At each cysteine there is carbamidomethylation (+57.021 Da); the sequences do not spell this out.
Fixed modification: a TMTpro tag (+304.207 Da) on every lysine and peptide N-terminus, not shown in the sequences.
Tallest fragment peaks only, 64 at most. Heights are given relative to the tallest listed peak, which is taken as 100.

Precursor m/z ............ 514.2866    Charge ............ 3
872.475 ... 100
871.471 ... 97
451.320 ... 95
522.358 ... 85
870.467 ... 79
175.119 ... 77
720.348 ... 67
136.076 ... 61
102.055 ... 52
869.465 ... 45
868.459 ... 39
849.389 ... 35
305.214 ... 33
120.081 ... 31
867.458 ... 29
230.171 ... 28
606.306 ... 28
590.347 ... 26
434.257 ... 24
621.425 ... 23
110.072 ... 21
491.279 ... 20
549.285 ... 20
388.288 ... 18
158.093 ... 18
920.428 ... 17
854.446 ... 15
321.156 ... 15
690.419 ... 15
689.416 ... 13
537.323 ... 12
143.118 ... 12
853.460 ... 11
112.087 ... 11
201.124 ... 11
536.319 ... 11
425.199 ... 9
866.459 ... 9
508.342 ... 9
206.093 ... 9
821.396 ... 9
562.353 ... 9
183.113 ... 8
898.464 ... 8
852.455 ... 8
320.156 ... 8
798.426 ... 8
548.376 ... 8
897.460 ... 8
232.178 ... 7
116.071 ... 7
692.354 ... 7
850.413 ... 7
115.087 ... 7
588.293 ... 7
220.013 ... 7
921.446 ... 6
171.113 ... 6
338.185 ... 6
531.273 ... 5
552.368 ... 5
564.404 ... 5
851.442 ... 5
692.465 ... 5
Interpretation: EDGNEAVAK (prob. 0.99)
Mods: only the fixed ones | Formula: C53[13C]14H111N13[15N]4O23 | Precursor mass error: -0.7 ppm | Share of listed intensity explained: 34% | Bonds covered: 8 of 8 | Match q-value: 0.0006 | Protein's organism: Arabidopsis thaliana
Marked peaks: 102.055 imm. E, 305.214 intact tag, 434.257 b1, 451.320 y1, 522.358 y2, 531.273 b2-H2O, 549.285 b2, 588.293 b3-H2O, 606.306 b3, 621.425 y3, 692.354 a4, 692.465 y4, 720.348 b4, 821.396 a5, 849.389 b5, 920.428 b6

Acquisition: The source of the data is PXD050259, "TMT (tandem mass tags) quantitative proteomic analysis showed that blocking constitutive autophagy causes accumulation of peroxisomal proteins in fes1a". Taxonomy: Arabidopsis thaliana. Recorded for this sample: material: seedlings; medium: MS solid medium. The digest was prepared with trypsin. Fragmentation by HCD; spectra measured on Q Exactive HF.